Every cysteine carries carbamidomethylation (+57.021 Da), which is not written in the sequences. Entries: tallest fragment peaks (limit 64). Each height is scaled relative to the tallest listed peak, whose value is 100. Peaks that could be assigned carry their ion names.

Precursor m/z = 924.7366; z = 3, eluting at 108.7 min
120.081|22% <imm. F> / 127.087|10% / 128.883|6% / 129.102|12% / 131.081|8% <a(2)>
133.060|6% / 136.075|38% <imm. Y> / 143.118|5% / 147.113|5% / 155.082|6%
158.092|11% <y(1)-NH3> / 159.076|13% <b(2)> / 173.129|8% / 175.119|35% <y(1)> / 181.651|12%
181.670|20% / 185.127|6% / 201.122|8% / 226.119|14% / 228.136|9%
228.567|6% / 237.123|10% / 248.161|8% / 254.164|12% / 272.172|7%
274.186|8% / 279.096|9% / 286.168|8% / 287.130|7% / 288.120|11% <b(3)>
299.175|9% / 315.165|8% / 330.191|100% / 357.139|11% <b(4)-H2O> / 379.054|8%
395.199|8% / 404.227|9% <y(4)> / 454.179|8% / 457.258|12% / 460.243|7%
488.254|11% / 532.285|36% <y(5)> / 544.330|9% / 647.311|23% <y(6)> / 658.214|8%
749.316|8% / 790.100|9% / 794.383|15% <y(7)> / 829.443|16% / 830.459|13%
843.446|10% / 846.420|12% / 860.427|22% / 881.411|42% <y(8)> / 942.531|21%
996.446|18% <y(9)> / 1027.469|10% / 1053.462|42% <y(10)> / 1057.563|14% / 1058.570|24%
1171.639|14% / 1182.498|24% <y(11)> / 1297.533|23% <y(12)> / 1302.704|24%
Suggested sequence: SAESLYDFNLATYDEGDSFDQSAAR - 0.99
Formula: C119H170N30O47 | Theoretical neutral mass: 2771.1835 Da | Explained intensity: 39% | Backbone bonds with an ion: 12 of 24 | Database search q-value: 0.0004

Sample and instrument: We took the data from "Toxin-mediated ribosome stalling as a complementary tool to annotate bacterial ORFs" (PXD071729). Species sampled: Mycobacterium tuberculosis H37Rv. Protease used: trypsin. Data were collected on Orbitrap Eclipse.